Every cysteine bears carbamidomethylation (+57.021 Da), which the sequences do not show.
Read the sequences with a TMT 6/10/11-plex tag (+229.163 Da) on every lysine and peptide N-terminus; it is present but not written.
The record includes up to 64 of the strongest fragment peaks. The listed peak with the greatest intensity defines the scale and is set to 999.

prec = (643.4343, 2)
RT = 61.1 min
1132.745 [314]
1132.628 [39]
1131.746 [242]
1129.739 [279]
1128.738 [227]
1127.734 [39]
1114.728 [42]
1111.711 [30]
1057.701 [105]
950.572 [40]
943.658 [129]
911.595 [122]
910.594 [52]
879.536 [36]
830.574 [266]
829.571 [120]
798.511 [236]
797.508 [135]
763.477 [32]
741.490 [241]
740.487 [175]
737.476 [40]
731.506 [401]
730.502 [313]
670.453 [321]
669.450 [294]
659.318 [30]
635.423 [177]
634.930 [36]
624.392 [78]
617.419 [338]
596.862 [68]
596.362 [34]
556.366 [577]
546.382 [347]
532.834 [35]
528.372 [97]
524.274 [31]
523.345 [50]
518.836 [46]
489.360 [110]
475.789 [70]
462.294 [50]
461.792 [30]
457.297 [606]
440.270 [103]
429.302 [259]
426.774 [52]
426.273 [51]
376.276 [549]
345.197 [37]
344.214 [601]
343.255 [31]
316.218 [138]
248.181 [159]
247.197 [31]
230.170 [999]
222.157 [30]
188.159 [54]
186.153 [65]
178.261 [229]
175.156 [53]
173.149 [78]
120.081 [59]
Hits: {"NLVLAGIK": "near certain, 99%"}
Formula: C54[13C]8H110N12[15N]2O14 | Calculated monoisotopic mass: 1284.8535 Da | Error: +0.4 ppm | Bonds covered: 7 of 7 | Residues the ladder does not order: none
Explained peaks:
230.17	tag ion
457.30	b2+
344.21	b1+
556.37	b3+
376.28	y1+
546.38	y3+
617.42	y4+
730.50	y5+
669.45	b4+
429.30	a2+
740.49	b5+
316.22	a1+
797.51	b6+
829.57	y6+
489.36	y2+
440.27	b2-NH3+
528.37	a3+
910.59	b7+

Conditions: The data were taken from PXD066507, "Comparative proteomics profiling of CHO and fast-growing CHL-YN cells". Sample origin: Cricetulus griseus. Digestion protease: trypsin. Setup: Orbitrap Fusion Lumos, HCD.